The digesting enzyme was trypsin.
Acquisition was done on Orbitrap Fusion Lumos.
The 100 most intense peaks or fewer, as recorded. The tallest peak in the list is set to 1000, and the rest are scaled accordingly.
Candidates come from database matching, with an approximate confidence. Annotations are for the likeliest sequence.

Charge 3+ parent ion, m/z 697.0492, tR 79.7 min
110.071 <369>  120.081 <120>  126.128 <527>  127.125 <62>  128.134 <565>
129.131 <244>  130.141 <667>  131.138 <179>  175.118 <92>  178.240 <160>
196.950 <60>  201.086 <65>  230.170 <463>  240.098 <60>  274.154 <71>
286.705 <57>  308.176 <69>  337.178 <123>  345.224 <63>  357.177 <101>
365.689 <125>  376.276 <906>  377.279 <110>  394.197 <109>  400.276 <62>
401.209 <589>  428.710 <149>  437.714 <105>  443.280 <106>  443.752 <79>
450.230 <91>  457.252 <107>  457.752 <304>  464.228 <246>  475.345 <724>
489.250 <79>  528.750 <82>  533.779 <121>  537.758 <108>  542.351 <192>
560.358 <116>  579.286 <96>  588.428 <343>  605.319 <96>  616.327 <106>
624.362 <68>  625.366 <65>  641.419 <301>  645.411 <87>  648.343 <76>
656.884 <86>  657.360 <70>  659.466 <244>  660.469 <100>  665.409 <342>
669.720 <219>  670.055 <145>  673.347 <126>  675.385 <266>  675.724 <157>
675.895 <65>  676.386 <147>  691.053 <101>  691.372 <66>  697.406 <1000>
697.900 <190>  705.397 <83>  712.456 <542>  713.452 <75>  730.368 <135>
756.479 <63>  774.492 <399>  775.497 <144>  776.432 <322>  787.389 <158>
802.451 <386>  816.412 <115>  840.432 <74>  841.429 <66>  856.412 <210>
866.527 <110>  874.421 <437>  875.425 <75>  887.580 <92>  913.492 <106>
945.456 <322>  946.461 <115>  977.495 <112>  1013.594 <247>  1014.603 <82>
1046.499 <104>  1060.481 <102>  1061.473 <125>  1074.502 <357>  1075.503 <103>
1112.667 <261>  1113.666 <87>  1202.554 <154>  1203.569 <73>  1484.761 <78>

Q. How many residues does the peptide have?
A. 19 amino acid residues.

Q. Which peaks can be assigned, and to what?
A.
376.276,y1 +K(tmt)
475.345,y2 +V
588.428,y3 +L
659.466,y4 +A
774.492,y5 +D
887.580,y6 +L
616.327,b6
673.347,b7 +G
730.368,b8 +G
787.389,b9 +G
874.421,b10 +S
945.456,b11 +A
1074.502,b12 +E
1202.554,b13 +Q
756.479,y5-18
856.412,b10-18
691.372,precursor-17(3+)
357.177,int. QLD
230.170,whole tag
126.128,tag reporter
127.125,tag reporter
128.134,tag reporter
129.131,tag reporter
130.141,tag reporter
131.138,tag reporter
377.279,y1 13C
660.469,y4 13C
775.497,y5 13C
875.425,b10 13C
946.461,b11 13C
1075.503,b12 13C

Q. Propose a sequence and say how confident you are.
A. (tmt)-AGSGGGGGGSAEQLDALVK(tmt)
Probability: 99%